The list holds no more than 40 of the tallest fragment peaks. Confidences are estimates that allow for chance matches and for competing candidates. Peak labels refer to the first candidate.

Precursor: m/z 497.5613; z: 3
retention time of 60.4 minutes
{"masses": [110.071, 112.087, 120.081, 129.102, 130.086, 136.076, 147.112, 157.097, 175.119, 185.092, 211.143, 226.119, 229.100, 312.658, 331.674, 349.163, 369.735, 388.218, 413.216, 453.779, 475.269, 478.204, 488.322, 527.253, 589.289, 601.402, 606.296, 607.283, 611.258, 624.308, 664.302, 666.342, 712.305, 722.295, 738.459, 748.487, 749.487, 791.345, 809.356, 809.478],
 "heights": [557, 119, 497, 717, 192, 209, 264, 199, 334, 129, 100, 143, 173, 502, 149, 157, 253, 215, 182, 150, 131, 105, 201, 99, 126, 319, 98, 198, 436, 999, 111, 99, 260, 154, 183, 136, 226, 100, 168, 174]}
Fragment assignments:
mz,ion
110.071,H immonium
112.087,R-NH3 immonium
120.081,F immonium
175.119,y1
349.163,y2
611.258,y4
664.302,b6-H2O
712.305,y5
791.345,y6-H2O
809.356,y6
Possible peptides: {"QEHSISPTDFC[Propionamide]R": "toss-up, 40%", "other": "toss-up, 60%"}

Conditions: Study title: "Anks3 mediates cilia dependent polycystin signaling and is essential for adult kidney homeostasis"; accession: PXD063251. The sample was sourced from Mus musculus. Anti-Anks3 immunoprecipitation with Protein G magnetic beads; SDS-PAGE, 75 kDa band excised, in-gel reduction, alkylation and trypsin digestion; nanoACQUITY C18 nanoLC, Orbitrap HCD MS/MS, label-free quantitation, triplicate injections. Proteins were proteolysed with trypsin. Source instrument: Q Exactive Plus.